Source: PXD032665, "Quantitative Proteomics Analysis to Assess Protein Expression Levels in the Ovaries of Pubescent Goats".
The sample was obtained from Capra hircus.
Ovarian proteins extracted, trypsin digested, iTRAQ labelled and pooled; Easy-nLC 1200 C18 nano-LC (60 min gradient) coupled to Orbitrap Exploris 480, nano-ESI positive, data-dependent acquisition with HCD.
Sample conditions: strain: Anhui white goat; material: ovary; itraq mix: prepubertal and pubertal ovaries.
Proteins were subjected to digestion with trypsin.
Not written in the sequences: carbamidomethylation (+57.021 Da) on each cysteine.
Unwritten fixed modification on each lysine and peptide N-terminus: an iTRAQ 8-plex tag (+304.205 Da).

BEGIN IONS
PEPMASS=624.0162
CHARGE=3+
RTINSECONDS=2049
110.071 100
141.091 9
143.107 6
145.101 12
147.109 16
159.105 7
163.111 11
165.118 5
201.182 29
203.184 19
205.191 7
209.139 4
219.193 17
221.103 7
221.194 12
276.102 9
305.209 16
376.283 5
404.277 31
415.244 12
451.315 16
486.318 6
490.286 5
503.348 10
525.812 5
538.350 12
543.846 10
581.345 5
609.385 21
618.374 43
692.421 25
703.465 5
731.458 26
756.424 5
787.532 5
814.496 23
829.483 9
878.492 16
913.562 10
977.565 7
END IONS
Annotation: 451.315 -> y1, 538.350 -> y2, 609.385 -> y3, 756.424 -> y4, 404.277 -> b1, 503.348 -> b2, 618.374 -> b3, 731.458 -> b4, 878.492 -> b5, 977.565 -> b6, 692.421 -> y4-CH4SO, 829.483 -> y5-CH4SO, 814.496 -> b5-CH4SO, 913.562 -> b6-CH4SO, 376.283 -> a1, 703.465 -> a4, 110.071 -> Imm-H, 305.209 -> tag ion
Call: VVDLM(ox)VHM(ox)ASK
Confidence in the match: 99%
Other possibilities: nothing close
Monoisotopic mass: 1869.0314 Da; Mass error: -2.4 ppm; Explained intensity: 64%; Backbone bonds with an ion: 10 of 10; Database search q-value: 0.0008